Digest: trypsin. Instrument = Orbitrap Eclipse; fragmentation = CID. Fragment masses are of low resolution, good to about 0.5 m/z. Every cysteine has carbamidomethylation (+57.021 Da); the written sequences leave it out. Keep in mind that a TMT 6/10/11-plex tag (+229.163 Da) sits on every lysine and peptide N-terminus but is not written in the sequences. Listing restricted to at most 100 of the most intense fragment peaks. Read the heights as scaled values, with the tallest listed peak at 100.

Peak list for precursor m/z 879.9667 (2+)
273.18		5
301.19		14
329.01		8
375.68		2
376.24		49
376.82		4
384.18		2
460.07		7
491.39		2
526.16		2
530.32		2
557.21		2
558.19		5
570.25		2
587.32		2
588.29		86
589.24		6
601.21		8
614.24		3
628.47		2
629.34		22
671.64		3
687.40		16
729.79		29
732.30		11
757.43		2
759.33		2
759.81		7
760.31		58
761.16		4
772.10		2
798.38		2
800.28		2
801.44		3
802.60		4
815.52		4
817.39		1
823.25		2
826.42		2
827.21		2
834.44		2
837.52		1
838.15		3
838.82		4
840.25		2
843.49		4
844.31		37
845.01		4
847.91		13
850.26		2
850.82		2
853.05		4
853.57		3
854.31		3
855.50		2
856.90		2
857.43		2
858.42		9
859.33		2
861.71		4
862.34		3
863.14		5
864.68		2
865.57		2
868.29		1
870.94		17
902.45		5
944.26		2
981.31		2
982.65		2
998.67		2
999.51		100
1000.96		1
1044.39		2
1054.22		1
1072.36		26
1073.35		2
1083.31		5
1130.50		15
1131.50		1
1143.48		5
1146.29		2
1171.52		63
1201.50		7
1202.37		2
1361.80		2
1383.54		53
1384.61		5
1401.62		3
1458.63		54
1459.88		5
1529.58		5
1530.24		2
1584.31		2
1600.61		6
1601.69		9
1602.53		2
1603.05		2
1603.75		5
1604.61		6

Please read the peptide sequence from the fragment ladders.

With m/z 879.9667 and charge 2+, the precursor has a neutral mass of 1757.919 Da.

The y ions, taken from the C-terminus, build up from water plus a proton (19.018):
y1 376.24: +357.22 = K(+229.16)
y3 588.29: +212.05 = a gap that may be D + P, or L/I + V (this step gives no order)
y4 687.40: +99.11 = V
y5 815.52: +128.12 = Q
y6 902.45: +86.93 = S
y7 999.51: +97.06 = P
y8 1130.50: +130.99 = M
y9 1201.50: +71.00 = A
y11 1458.63: +257.13 = a gap that may be A + W, or C(+57.02) + P, or E + Q, or R + T (this step gives no order)
Final y -> MH+: 300.30 = A with the terminal +229.16

b series from the N-terminal end, starting value H+ (1.007):
b1 301.19: +300.18 = A with the terminal +229.16
b3 558.19: +257.00 = a gap that may be A + W, or C(+57.02) + P, or E + Q, or R + T (this step gives no order)
b4 629.34: +71.15 = A
b5 760.31: +130.97 = M
b6 857.43: +97.12 = P
b7 944.26: +86.83 = S
b8 1072.36: +128.10 = Q
b9 1171.52: +99.16 = V
b11 1383.54: +212.02 = a gap that may be D + P, or L/I + V (this step gives no order)
Gap from the last b ion to MH+ - H2O: 357.38 = K(+229.16)

So far the sequence reads A{257.00}AMPSQV{212.02}K, with masses in place of the unread parts.

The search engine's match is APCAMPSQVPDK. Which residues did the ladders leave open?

257.00 = PC(cam) (calculated 257.083)
212.02 = PD (calculated 212.080)
Its calculated mass is 1757.921 Da, and the precursor gives 1757.919.

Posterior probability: 99%
Matched peaks:
mz,ion
376.24,y1
588.29,y3
687.40,y4
815.52,y5
902.45,y6
999.51,y7
1130.50,y8
1201.50,y9
1458.63,y11
729.79,y11^2
301.19,b1
558.19,b3
629.34,b4
760.31,b5
857.43,b6
944.26,b7
1072.36,b8
1171.52,b9
1383.54,b11
273.18,a1
732.30,a5
1143.48,a9
601.21,a4 or y9^2
870.94,p-18^2
589.24,y3 iso1
761.16,b5 iso1
1073.35,b8 iso1
1131.50,y8 iso1
1202.37,y9 iso1
1384.61,b11 iso1